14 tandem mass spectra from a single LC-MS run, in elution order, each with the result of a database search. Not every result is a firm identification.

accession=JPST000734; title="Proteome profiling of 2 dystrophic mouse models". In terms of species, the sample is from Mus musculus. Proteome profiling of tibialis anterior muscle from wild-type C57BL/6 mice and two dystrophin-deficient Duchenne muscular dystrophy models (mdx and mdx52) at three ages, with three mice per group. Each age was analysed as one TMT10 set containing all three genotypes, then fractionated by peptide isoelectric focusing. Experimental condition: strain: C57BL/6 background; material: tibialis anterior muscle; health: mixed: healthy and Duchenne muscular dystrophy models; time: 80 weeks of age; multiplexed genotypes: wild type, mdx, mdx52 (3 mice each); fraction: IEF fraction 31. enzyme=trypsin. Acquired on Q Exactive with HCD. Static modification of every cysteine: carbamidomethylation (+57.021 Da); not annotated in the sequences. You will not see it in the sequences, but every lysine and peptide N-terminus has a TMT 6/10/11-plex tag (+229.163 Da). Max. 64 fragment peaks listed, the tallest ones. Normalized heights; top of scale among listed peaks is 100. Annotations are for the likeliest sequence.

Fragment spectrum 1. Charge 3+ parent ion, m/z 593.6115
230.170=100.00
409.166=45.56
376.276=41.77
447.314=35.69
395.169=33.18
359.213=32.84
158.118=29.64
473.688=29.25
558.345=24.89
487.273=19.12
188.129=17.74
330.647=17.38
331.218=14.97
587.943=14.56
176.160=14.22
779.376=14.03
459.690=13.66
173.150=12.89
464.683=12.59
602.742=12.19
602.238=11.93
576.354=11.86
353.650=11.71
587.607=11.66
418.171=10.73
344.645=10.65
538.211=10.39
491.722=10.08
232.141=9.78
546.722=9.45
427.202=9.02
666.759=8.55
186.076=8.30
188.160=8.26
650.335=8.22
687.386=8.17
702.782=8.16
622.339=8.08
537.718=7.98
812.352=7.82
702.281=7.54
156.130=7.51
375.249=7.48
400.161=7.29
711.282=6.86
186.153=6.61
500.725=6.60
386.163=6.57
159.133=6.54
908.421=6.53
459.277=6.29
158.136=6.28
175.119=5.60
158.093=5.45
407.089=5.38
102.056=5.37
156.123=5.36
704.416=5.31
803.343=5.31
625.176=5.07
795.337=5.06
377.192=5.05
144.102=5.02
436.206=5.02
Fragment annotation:
376.276	y1
447.314	y2
576.354	y3
704.416	y4
436.206	y5^2
500.725	y6^2
359.213	b1
487.273	b2
650.335	b3
779.376	b4
908.421	b5
558.345	y3-H2O
687.386	y4-NH3
427.202	y5-H2O^2
491.722	y6-H2O^2
331.218	a1
459.277	a2
622.339	a3
587.607	parent-H2O^3
102.056	Imm-E
230.170	cleaved tag
587.943	parent-H2O^3 isotope
Hits:
  EQYEEEQEAK with a calcium ion in place of two protons (+37.947 Da) (unlocalised)	very likely, 90%

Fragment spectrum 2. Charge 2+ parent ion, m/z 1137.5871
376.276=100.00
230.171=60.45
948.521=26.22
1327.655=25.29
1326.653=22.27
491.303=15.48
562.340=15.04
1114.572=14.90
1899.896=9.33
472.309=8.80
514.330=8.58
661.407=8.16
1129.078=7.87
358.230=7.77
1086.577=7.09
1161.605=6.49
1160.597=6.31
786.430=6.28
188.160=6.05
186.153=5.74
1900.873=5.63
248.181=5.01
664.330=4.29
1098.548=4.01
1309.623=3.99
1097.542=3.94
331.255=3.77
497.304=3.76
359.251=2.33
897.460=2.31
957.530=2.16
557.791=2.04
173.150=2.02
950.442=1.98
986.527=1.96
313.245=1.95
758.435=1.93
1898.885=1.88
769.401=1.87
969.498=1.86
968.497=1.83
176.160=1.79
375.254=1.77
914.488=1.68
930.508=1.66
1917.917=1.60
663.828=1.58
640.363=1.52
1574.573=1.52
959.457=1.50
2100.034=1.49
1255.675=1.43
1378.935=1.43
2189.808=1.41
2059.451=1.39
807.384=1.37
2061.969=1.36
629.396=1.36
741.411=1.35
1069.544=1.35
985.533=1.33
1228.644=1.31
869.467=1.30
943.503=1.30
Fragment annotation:
376.276	y1
491.303	y2
562.340	y3
661.407	y4
948.521	y7
1160.597	y9
358.230	b1
514.330	b2
786.430	b4
914.488	b5
985.533	b6
1114.572	b7
1326.653	b9
663.828	b9^2
807.384	b12^2
1898.885	b15
359.251	y1-NH3
930.508	y7-H2O
497.304	b2-NH3
640.363	b3-NH3
769.401	b4-NH3
897.460	b5-NH3
968.497	b6-NH3
1097.542	b7-NH3
1309.623	b9-NH3
629.396	a3
758.435	a4
957.530	a6
1086.577	a7
1129.078	parent-NH3^2
230.171	cleaved tag
969.498	b6-NH3 isotope
1098.548	b7-NH3 isotope
1161.605	y9 isotope
1327.655	b9 isotope
Hits:
  QRE(+14.02)EQAEPDGTEVADK	very likely, 85%
  QREE(+14.02)QAEPDGTEVADK	long shot, 5%
Too few site-determining ions to place the modification firmly.
Calculated monoisotopic mass: 2273.1541 Da; Cleavages seen: 11 of 15

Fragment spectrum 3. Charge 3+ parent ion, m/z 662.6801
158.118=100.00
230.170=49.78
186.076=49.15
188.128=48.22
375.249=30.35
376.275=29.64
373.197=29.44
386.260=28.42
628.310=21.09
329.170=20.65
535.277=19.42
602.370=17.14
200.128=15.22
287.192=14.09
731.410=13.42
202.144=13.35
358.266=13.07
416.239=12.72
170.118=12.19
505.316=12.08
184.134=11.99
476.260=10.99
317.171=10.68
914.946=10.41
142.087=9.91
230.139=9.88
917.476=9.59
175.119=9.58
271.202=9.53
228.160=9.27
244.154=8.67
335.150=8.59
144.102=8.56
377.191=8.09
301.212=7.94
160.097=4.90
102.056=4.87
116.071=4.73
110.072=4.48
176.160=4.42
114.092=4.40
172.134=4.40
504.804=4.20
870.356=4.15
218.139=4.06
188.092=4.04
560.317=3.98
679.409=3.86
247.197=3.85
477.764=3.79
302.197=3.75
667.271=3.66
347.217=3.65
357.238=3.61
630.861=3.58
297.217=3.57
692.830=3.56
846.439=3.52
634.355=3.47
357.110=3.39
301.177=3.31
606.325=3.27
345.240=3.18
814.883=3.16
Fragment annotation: none
Hits: no peptide assigned

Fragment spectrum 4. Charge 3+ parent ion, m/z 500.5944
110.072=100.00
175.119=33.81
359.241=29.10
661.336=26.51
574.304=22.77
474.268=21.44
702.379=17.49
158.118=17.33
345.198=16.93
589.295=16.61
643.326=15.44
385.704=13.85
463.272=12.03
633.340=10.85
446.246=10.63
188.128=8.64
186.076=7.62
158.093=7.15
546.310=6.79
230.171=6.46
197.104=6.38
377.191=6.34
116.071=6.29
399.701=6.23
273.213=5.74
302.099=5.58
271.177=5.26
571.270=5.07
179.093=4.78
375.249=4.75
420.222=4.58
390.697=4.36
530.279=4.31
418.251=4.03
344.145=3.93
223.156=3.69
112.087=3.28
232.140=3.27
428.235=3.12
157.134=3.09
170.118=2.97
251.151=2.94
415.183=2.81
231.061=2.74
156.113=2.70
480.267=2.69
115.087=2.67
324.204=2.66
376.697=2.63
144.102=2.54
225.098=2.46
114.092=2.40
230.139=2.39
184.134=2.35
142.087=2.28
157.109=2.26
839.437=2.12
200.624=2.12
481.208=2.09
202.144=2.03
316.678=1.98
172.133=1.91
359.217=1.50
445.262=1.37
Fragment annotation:
175.119	y1
359.241	y3
474.268	y4
589.295	y5
702.379	y6
839.437	y7
420.222	y7^2
345.198	b1
446.246	b2
574.304	b3
661.336	b4
399.701	b5^2
571.270	b8^2
157.109	y1-H2O
158.093	y1-NH3
271.177	y2-NH3
428.235	b2-H2O
643.326	b4-H2O
390.697	b5-H2O^2
418.251	a2
546.310	a3
633.340	a4
197.104	internal SH-CO
223.156	internal HL-CO
225.098	internal SH
231.061	internal DD
251.151	internal HL
302.099	internal DDA
344.145	internal LDD
415.183	internal LDDA
481.208	internal HLDD
110.072	Imm-H
112.087	Imm-R-NH3
230.171	cleaved tag
Hits:
  DTQSHLDDALR	likely, 75%
  something unlisted	long shot, 25%

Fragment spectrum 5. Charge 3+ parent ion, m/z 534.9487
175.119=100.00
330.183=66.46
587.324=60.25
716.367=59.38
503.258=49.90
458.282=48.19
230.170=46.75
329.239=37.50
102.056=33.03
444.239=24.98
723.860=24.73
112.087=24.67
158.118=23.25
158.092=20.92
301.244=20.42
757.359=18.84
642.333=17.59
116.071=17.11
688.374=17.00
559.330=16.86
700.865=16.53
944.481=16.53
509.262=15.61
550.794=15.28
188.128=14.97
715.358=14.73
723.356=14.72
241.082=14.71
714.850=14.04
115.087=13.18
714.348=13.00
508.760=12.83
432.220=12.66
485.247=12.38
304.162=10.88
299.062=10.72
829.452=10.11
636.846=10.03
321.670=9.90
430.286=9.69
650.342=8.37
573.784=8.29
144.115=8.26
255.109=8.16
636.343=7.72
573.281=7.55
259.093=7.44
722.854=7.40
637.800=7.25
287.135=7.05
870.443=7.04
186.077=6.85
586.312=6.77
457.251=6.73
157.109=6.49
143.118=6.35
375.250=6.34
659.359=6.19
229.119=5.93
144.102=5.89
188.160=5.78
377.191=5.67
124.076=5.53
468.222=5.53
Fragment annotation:
175.119	y1
304.162	y2
432.220	y3
503.258	y4
659.359	y5
330.183	y5^2
444.239	y7^2
508.760	y8^2
573.281	y9^2
637.800	y10^2
329.239	b1
458.282	b2
587.324	b3
716.367	b4
829.452	b5
944.481	b6
550.794	b7^2
586.312	b8^2
650.342	b9^2
157.109	y1-H2O
158.092	y1-NH3
287.135	y2-NH3
485.247	y4-H2O
642.333	y5-NH3
321.670	y5-NH3^2
757.359	y6-NH3
870.443	y7-NH3
301.244	a1
430.286	a2
559.330	a3
688.374	a4
229.119	internal LD
241.082	internal EE-H2O
259.093	internal EE
102.056	Imm-E
112.087	Imm-R-NH3
230.170	cleaved tag
509.262	y8^2 isotope
573.784	y9^2 isotope
Hits:
  VEEELDRAQER	near certain, 99%
Calculated monoisotopic mass: 1601.8212 Da; Cleavages seen: 10 of 10

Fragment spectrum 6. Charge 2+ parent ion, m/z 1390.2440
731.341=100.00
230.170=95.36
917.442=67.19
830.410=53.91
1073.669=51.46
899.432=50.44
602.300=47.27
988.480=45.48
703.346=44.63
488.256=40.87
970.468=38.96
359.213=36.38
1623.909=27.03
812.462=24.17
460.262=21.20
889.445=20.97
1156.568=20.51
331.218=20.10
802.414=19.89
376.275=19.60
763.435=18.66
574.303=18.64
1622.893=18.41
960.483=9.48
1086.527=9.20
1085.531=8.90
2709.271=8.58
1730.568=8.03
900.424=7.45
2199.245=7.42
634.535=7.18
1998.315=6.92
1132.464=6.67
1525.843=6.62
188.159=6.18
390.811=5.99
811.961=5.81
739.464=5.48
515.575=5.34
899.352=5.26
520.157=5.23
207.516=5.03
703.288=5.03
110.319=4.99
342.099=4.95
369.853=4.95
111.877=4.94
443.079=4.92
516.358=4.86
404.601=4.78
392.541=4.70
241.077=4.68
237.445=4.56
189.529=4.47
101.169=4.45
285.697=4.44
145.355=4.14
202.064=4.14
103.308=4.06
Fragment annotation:
376.275	y1
1073.669	y5
763.435	y9^2
811.961	y10^2
359.213	b1
488.256	b2
602.300	b3
731.341	b4
830.410	b5
917.442	b6
988.480	b7
1085.531	b8
1156.568	b9
899.432	b6-H2O
970.468	b7-H2O
331.218	a1
460.262	a2
574.303	a3
703.346	a4
802.414	a5
889.445	a6
960.483	a7
230.170	cleaved tag
812.462	y10^2 isotope
1086.527	b8 isotope
Hits:
  EENEVSAPAPPPEEPNKEK at M+1	near certain, 99%
Calculated monoisotopic mass: 2777.4692 Da; Cleavages seen: 12 of 18; Organism: Mus musculus

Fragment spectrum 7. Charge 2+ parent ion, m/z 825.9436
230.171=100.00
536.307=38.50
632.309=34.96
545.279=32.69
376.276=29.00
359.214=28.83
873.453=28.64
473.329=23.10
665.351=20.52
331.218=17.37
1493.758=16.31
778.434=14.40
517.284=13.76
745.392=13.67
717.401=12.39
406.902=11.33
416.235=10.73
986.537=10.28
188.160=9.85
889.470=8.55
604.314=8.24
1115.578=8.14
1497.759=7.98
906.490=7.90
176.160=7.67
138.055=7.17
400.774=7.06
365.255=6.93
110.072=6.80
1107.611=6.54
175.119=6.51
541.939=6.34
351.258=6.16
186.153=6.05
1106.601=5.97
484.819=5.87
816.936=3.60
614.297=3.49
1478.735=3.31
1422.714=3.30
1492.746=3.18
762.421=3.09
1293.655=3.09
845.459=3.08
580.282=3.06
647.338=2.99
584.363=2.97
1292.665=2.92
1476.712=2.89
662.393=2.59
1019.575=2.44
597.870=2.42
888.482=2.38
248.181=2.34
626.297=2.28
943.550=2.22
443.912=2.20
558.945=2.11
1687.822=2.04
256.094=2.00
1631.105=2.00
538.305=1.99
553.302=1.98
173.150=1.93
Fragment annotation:
376.276	y1
536.307	y2
665.351	y3
778.434	y4
906.490	y5
1019.575	y6
1106.601	y7
1292.665	y9
359.214	b1
416.235	b2
545.279	b3
632.309	b4
745.392	b5
873.453	b6
986.537	b7
1115.578	b8
647.338	y3-H2O
888.482	y5-H2O
889.470	y5-NH3
614.297	b4-H2O
331.218	a1
517.284	a3
604.314	a4
717.401	a5
845.459	a6
816.936	parent-H2O^2
230.171	cleaved tag
1107.611	y7 isotope
Hits:
  Q(+0.98)GESIQLECK	near certain, 99%
Calculated monoisotopic mass: 1649.8700 Da; Cleavages seen: 9 of 9; Organism: Mus musculus

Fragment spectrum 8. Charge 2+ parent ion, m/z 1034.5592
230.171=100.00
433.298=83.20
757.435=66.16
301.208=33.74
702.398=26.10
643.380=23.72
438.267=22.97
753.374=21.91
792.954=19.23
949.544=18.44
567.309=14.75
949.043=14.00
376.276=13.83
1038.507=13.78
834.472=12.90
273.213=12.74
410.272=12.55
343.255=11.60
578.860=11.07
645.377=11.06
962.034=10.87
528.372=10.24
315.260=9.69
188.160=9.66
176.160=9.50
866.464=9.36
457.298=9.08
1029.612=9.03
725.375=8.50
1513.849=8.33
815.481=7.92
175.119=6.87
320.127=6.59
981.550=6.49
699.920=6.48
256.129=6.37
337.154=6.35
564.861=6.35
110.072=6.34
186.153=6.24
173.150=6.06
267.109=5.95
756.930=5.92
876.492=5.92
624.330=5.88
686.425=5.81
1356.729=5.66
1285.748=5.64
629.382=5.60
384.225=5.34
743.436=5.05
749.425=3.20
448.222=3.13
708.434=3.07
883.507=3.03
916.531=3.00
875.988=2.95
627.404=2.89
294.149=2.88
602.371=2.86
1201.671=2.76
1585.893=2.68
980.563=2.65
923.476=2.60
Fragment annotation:
376.276	y1
433.298	y2
645.377	y4
702.398	y5
815.481	y6
916.531	y7
1029.612	y8
1201.671	y10
301.208	b1
438.267	b2
567.309	b3
624.330	b4
753.374	b5
866.464	b6
923.476	b7
1038.507	b8
273.213	a1
410.272	a2
725.375	a5
110.072	Imm-H
230.171	cleaved tag
Hits:
  AHEGEIGDLTLGPDGK at M+1	near certain, 99%
Calculated monoisotopic mass: 2066.1050 Da; Cleavages seen: 14 of 15; Organism: Mus musculus

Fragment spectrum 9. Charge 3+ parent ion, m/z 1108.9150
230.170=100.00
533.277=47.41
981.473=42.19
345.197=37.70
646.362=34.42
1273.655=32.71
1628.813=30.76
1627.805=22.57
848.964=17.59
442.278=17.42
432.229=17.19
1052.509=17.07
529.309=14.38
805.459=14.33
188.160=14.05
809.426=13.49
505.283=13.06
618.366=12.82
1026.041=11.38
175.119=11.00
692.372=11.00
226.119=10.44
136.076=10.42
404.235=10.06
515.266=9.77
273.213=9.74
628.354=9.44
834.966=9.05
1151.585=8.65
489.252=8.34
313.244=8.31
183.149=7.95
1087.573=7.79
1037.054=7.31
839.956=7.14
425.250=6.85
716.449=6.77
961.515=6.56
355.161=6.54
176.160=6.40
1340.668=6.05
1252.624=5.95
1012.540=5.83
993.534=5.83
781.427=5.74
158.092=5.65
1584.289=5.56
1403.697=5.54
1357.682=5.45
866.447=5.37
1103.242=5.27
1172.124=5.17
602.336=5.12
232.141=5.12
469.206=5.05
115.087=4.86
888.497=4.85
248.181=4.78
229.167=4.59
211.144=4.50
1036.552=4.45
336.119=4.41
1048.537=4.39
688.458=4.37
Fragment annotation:
175.119	y1
232.141	y2
442.278	y4
529.309	y5
692.372	y6
805.459	y7
1048.537	y9
1273.655	y11
1627.805	y14
1036.552	y16^2
1172.124	y19^2
345.197	b1
432.229	b2
533.277	b3
646.362	b4
809.426	b5
866.447	b6
981.473	b7
1052.509	b8
1151.585	b9
1252.624	b10
848.964	b12^2
961.515	b14^2
1026.041	b15^2
158.092	y1-NH3
425.250	y4-NH3
515.266	b3-H2O
628.354	b4-H2O
839.956	b12-H2O^2
404.235	a2
505.283	a3
618.366	a4
781.427	a5
183.149	internal PL-CO
211.144	internal PL
226.119	internal PQ
336.119	internal YGD
355.161	internal PQE
469.206	internal EPQN
136.076	Imm-Y
230.170	cleaved tag
1037.054	y16^2 isotope
1628.813	y14 isotope
Hits:
  DSTIYGDAVTSKPQEPQNELYSPLGR at M+1	near certain, 99%
Calculated monoisotopic mass: 3322.7087 Da; Cleavages seen: 20 of 25; Organism: Mus musculus

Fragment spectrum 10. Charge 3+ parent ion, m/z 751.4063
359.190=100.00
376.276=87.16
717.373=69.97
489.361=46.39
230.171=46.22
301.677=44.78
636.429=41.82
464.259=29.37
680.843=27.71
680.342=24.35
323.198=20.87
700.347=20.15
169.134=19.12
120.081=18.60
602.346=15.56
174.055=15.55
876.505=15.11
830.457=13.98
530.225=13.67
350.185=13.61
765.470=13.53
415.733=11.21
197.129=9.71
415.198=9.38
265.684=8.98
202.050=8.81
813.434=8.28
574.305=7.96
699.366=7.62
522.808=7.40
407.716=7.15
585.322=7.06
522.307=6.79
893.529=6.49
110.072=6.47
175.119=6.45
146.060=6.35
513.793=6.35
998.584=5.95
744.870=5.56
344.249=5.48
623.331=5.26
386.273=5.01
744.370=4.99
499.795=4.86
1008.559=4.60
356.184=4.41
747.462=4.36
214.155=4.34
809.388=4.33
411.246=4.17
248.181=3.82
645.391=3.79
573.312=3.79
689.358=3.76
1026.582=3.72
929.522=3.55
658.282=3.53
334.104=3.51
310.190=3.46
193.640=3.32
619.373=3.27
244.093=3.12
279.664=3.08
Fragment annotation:
376.276	y1
489.361	y2
636.429	y3
765.470	y4
893.529	y5
1008.559	y6
386.273	b1
193.640	b1^2
602.346	b3
301.677	b3^2
717.373	b4
359.190	b4^2
830.457	b5
415.733	b5^2
464.259	b6^2
1026.582	b7
513.793	b7^2
680.342	b9^2
744.370	b10^2
747.462	y4-H2O
876.505	y5-NH3
585.322	b3-NH3
699.366	b4-H2O
700.347	b4-NH3
350.185	b4-H2O^2
813.434	b5-NH3
998.584	a7
169.134	internal PV-CO
197.129	internal PV
244.093	internal DQ
334.104	internal W(+31.99)D
415.198	internal PVW(+31.99)
530.225	internal PVW(+31.99)D
658.282	internal PVW(+31.99)DQ
120.081	Imm-F
230.171	cleaved tag
680.843	b9^2 isotope
744.870	b10^2 isotope
Hits:
  RTDDIPVW(+31.99)DQEFLK	very likely, 90%
Calculated monoisotopic mass: 2251.1890 Da; Cleavages seen: 12 of 13; Organism: Mus musculus

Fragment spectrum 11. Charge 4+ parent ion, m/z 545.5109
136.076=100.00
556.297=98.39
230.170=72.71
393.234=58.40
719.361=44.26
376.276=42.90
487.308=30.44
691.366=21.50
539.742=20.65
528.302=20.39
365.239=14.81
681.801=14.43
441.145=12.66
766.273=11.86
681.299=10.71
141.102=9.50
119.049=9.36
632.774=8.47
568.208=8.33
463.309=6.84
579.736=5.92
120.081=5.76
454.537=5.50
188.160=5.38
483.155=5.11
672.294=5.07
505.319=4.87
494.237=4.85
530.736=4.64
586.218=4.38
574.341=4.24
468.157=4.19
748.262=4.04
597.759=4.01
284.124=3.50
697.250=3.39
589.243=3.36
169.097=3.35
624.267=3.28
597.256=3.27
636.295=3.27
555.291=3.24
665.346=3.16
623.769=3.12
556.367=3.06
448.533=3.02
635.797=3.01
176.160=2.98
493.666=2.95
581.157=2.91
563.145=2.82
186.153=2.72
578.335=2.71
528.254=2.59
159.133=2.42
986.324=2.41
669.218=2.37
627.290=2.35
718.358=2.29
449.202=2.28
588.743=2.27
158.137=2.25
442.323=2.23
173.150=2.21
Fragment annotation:
376.276	y1
505.319	y2
665.346	y3
539.742	y6^2
597.256	y7^2
632.774	y8^2
681.299	y9^2
393.234	b1
556.297	b2
719.361	b3
487.308	y2-H2O
530.736	y6-H2O^2
588.743	y7-NH3^2
623.769	y8-H2O^2
624.267	y8-NH3^2
672.294	y9-H2O^2
365.239	a1
528.302	a2
691.366	a3
141.102	internal PA-CO
169.097	internal PA
284.124	internal PAD
697.250	internal PADFVE(+37.95)
120.081	Imm-F
136.076	Imm-Y
230.170	cleaved tag
597.759	y7^2 isotope
681.801	y9^2 isotope
Hits:
  YYYVPADFVECEK with a calcium ion in place of two protons (+37.947 Da); the site is not settled	very likely, 90%
Organism: Mus musculus

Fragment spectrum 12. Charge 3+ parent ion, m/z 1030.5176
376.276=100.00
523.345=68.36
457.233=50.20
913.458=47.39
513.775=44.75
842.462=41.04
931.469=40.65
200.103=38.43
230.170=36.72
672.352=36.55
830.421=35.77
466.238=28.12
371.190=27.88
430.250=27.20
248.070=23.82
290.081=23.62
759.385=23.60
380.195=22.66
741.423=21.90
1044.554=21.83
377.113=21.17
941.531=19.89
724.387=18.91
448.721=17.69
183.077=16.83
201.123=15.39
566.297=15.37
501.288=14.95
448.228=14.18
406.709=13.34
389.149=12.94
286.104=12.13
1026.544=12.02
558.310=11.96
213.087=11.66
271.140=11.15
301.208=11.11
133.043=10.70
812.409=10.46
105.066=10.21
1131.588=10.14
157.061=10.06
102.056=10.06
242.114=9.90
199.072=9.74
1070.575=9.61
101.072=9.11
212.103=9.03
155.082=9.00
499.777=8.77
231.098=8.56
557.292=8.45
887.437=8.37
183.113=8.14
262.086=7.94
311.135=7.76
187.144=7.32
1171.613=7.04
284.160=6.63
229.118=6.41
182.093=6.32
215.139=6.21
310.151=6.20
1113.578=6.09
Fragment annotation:
376.276	y1
523.345	y2
301.208	b1
430.250	b2
501.288	b3
558.310	b4
672.352	b5
759.385	b6
830.421	b7
931.469	b8
1044.554	b9
1131.588	b10
812.409	b7-H2O
913.458	b8-H2O
1026.544	b9-H2O
1113.578	b10-H2O
377.113	internal SCE
389.149	internal CEV
101.072	Imm-Q
102.056	Imm-E
133.043	Imm-C(cam)
230.170	cleaved tag
Hits:
  AEAGNSATLSCEVTQ(+0.98)AQTEVTWFK at M+2	toss-up, 50%
  AEAGNSATLSCEVTQAQ(+0.98)TEVTWFK at M+2	long shot, 30%
  AEAGNSATLSCEVTQAQTEVTWFK at M+3	long shot, 10%
The 1 Da shift has two readings: isotope or deamidation.
Organism: Mus musculus

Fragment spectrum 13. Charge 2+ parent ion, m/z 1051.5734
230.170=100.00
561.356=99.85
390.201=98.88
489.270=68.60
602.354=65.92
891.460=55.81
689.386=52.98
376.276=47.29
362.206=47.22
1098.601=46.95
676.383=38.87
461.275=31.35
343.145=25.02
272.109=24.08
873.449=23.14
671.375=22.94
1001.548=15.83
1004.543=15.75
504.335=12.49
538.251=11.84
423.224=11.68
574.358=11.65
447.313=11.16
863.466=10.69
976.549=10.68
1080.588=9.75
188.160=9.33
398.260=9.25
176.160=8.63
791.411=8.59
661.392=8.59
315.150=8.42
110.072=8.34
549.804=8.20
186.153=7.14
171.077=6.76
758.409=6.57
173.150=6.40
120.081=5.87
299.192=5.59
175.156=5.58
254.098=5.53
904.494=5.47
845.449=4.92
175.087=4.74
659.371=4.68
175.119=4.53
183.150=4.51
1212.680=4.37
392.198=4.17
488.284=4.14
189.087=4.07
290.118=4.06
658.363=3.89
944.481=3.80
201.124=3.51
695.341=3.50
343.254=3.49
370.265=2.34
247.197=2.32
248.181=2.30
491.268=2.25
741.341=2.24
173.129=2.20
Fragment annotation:
376.276	y1
447.313	y2
504.335	y3
561.356	y4
676.383	y5
791.411	y6
904.494	y7
1001.548	y8
1098.601	y9
549.804	y9^2
390.201	b1
489.270	b2
602.354	b3
689.386	b4
891.460	b5
1004.543	b6
1080.588	y9-H2O
671.375	b4-H2O
873.449	b5-H2O
362.206	a1
461.275	a2
574.358	a3
661.392	a4
863.466	a5
976.549	a6
173.129	internal LS-CO
201.124	internal LS
423.224	internal PPLD
538.251	internal PPLDD
230.170	cleaved tag
Hits:
  CVLSW(+15.99)LPPLDDGGAK	very likely, 90%
Calculated monoisotopic mass: 2101.1284 Da; Cleavages seen: 14 of 14; Organism: Mus musculus

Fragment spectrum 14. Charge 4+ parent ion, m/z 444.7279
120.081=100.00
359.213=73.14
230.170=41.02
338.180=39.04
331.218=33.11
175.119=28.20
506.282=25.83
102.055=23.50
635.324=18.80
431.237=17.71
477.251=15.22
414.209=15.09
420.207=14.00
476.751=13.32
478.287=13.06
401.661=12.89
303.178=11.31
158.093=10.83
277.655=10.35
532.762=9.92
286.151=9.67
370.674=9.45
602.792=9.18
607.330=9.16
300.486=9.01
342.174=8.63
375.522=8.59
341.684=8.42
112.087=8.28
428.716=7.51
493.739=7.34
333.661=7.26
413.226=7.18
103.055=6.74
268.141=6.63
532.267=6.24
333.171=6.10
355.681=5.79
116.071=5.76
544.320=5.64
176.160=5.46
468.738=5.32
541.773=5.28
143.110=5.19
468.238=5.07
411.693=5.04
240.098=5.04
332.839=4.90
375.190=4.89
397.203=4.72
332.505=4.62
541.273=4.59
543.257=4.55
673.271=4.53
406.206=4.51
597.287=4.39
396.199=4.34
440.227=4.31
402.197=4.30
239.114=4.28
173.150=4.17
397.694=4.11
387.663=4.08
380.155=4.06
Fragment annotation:
175.119	y1
303.178	y2
431.237	y3
544.320	y4
359.213	b1
506.282	b2
673.271	b3
158.093	y1-NH3
286.151	y2-NH3
413.226	y3-H2O
414.209	y3-NH3
331.218	a1
478.287	a2
440.227	parent-H2O^4
102.055	Imm-E
112.087	Imm-R-NH3
120.081	Imm-F
230.170	cleaved tag
Hits:
  EFEELVAFIQQR + a calcium ion in place of two protons (+37.947 Da) (site open)	very likely, 90%
Organism: Mus musculus